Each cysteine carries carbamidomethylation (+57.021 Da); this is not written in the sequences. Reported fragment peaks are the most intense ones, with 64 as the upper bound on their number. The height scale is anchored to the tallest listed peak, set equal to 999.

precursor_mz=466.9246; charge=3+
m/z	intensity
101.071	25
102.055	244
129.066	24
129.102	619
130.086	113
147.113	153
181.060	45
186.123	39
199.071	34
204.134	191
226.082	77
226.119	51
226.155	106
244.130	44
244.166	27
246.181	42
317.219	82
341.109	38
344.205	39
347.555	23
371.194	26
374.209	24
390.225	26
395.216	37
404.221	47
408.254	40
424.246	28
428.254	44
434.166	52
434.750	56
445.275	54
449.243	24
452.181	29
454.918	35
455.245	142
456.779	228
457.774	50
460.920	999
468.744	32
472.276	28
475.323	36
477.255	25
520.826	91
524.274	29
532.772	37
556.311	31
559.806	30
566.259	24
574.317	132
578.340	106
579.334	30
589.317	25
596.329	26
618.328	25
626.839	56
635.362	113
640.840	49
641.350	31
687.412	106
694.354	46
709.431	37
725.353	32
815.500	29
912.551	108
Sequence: ENDKPKLEQIGK (secure)
Modified residues: none
Elemental formula: C60H103N17O21
Monoisotopic mass: 1397.7514 Da
Explained intensity: 78%
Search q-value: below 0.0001
Order not shown by the fragments: none
Fragment annotation: 147.11 is y1+, 204.13 is y2+, 317.22 is y3+, 445.28 is y4+, 574.32 is y5+, 687.41 is y6+, 344.21 is y6++, 815.50 is y7+, 408.25 is y7++, 912.55 is y8+, 456.78 is y8++, 520.83 is y9++, 347.56 is y9+++, 578.34 is y10++, 635.36 is y11++, 129.10 is y1-H2O+, 130.09 is y1-NH3+, 186.12 is y2-H2O+, 428.25 is y4-NH3+, 556.31 is y5-H2O+, 226.08 is b2-H2O+, 341.11 is b3-H2O+, 566.26 is b5-H2O+, 694.35 is b6-H2O+, 404.22 is b7-H2O++, 468.74 is b8-H2O++, 532.77 is b9-H2O++, 589.32 is b10-H2O++, 102.06 is a1+, 460.92 is p-H2O+++, 226.16 is internal KP, 244.13 is internal DK, 371.19 is internal LEQ, 101.07 is immonium Q

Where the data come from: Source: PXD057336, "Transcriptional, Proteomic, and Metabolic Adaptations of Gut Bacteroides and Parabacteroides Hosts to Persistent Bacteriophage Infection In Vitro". Enzyme: trypsin. The peptide ions were fragmented by HCD; the mass spectrometer was Orbitrap Exploris 480.